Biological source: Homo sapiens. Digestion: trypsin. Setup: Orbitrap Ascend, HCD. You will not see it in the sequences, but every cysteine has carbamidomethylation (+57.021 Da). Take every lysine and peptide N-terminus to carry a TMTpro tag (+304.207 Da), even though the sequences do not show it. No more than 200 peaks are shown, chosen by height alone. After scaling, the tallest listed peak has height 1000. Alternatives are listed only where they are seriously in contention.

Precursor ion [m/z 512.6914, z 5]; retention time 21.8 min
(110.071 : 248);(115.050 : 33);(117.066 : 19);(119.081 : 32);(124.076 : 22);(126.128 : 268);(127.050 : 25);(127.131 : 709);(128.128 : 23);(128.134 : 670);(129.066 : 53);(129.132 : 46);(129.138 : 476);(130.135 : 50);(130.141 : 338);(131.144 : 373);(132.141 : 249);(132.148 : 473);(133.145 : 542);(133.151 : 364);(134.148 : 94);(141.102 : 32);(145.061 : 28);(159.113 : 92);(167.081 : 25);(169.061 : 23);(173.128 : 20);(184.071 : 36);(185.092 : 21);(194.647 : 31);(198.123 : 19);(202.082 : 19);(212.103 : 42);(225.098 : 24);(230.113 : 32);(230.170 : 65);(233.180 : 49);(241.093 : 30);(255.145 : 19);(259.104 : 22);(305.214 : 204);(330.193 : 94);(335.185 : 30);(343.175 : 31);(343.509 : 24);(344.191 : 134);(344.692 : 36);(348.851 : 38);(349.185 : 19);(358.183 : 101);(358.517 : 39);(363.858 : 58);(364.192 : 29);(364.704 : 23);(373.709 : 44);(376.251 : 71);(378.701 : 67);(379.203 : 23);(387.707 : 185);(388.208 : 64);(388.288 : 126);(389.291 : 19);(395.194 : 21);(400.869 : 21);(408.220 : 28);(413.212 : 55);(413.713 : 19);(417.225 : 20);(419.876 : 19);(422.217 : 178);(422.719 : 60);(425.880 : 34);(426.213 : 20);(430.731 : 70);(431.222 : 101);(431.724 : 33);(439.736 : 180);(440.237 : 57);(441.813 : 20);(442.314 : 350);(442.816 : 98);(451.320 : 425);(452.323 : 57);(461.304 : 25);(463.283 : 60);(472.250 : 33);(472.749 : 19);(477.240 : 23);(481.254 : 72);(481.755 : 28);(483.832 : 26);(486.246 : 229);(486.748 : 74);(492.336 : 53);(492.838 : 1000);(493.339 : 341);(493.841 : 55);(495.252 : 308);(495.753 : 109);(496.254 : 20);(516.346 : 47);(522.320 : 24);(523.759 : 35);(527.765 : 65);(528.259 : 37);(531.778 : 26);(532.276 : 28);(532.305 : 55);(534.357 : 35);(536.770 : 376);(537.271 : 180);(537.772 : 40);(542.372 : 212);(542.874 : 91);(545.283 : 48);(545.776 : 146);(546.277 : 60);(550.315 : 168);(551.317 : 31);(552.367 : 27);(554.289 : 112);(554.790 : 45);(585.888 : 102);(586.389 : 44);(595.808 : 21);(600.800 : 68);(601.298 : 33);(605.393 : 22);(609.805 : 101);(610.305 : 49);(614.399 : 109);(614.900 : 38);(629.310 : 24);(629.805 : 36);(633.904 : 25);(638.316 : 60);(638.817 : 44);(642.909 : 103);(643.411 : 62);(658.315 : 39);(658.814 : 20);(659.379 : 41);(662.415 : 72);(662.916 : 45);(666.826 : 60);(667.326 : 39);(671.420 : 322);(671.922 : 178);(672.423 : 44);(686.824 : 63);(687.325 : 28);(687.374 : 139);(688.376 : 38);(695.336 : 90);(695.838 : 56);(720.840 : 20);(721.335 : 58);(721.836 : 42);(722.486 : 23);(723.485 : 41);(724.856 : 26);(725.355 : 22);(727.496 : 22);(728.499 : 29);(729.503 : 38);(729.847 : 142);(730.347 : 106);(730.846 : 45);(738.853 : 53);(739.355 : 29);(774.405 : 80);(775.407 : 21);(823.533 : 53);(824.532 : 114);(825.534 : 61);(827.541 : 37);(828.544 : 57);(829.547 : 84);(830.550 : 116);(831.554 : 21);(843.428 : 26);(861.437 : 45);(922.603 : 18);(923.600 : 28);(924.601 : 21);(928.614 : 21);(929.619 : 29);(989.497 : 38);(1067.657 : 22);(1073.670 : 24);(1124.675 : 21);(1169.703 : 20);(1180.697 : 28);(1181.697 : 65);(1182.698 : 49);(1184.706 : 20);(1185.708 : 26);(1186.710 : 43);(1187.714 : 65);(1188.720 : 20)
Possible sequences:
- ASSHSSQTQGGGSVTKK (near certain, 99%)
Modifications: only the fixed ones
Molecular formula: C89[13C]21H186N26[15N]6O36
Monoisotopic mass: 2558.4234 Da
Share of listed intensity explained: 78%
Backbone bonds with an ion: 16 of 16
Measured neutral mass: 2558.421 Da
Peak identities: 451.320: y1+ | 442.314: y2++ | 492.838: y3++ | 542.372: y4++ | 585.888: y5++ | 614.399: y6++ | 642.909: y7++ | 671.420: y8++ | 376.251: b1+ | 463.283: b2+ | 550.315: b3+ | 687.374: b4+ | 344.191: b4++ | 774.405: b5+ | 387.707: b5++ | 861.437: b6+ | 431.222: b6++ | 989.497: b7+ | 495.252: b7++ | 545.776: b8++ | 609.805: b9++ | 638.316: b10++ | 666.826: b11++ | 695.336: b12++ | 738.853: b13++ | 483.832: y3-H2O++ | 605.393: y6-H2O++ | 633.904: y7-H2O++ | 662.415: y8-H2O++ | 532.305: b3-H2O+ | 335.185: b4-H2O++ | 378.701: b5-H2O++ | 843.428: b6-H2O+ | 422.217: b6-H2O++ | 486.246: b7-H2O++ | 536.770: b8-H2O++ | 600.800: b9-H2O++ | 629.310: b10-H2O++ | 629.805: b10-NH3++ | 658.315: b11-NH3++ | 686.824: b12-NH3++ | 729.847: b13-H2O++ | 522.320: a3+ | 659.379: a4+ | 115.050: internal-GG | 117.066: internal-GS-CO | 127.050: internal-GS-H2O | 145.061: internal-GS | 184.071: internal-GGS-H2O | 202.082: internal-GGS | 212.103: internal-QT-H2O | 225.098: internal-SH | 230.113: internal-QT | 259.104: internal-GGGS | 516.346: internal-TK-H2O | 534.357: internal-TK | 110.071: immonium H | 305.214: cleaved tag | 126.128: tag reporter | 127.131: tag reporter | 128.128: tag reporter | 128.134: tag reporter | 129.132: tag reporter | 129.138: tag reporter | 130.135: tag reporter | 130.141: tag reporter | 131.144: tag reporter | 132.141: tag reporter | 132.148: tag reporter | 133.145: tag reporter | 133.151: tag reporter | 134.148: tag reporter | 344.692: b4++ M+1 | 379.203: b5-H2O++ M+1 | 388.208: b5++ M+1 | 422.719: b6-H2O++ M+1 | 431.724: b6++ M+1 | 442.816: y2++ M+1 | 452.323: y1+ M+1 | 486.748: b7-H2O++ M+1 | 493.339: y3++ M+1 | 493.841: y3++ M+2 | 495.753: b7++ M+1 | 496.254: b7++ M+2 | 537.271: b8-H2O++ M+1 | 537.772: b8-H2O++ M+2 | 542.874: y4++ M+1 | 546.277: b8++ M+1 | 551.317: b3+ M+1 | 586.389: y5++ M+1 | 601.298: b9-H2O++ M+1 | 610.305: b9++ M+1 | 614.900: y6++ M+1 | 638.817: b10++ M+1 | 643.411: y7++ M+1 | 658.814: b11-NH3++ M+1 | 662.916: y8-H2O++ M+1 | 667.326: b11++ M+1 | 671.922: y8++ M+1 | 672.423: y8++ M+2 | 687.325: b12-NH3++ M+1 | 688.376: b4+ M+1 | 695.838: b12++ M+1 | 730.347: b13-H2O++ M+1 | 730.846: b13-H2O++ M+2 | 739.355: b13++ M+1 | 775.407: b5+ M+1